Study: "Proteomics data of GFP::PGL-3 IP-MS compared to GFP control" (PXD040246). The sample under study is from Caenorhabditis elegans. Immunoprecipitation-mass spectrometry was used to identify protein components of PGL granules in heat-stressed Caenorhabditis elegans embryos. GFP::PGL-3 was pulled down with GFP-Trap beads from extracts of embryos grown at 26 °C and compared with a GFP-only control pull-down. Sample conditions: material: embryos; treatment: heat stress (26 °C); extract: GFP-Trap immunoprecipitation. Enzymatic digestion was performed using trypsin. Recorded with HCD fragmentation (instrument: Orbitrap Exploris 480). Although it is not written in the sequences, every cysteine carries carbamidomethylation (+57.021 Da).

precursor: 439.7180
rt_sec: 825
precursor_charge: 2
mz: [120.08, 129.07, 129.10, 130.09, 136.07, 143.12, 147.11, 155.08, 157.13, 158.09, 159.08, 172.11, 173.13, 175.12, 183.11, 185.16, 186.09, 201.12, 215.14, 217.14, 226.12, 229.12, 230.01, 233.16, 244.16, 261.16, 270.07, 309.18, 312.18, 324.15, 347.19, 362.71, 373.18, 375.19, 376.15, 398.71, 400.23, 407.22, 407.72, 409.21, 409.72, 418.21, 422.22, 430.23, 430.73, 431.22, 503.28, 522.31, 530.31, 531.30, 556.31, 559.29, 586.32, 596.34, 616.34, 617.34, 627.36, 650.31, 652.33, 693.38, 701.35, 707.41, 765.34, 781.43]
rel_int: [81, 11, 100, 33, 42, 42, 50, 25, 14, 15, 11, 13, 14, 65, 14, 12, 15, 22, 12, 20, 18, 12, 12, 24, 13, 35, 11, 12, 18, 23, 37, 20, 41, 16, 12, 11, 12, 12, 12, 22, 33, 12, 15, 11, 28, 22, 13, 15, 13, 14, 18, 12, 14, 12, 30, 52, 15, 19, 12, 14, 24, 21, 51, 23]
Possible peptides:
#1 LDM(ox)LENK 0.99
Modified residues: oxidation on M3
Error: -0.1 ppm
Source protein: Ubiquitin carboxyl-terminal hydrolase 47 (CELE_T05H10.1, Q22240)
Location: 1245-1251
Residues whose order the peaks leave open: L4-E5
Peak labels: 147.11 [y1], 261.16 [y2], 503.28 [y4], 650.31 [y5], 765.34 [y6], 229.12 [b2], 376.15 [b3], 129.10 [y1-H2O], 130.09 [y1-NH3], 586.32 [y5-CH4SO], 201.12 [a2]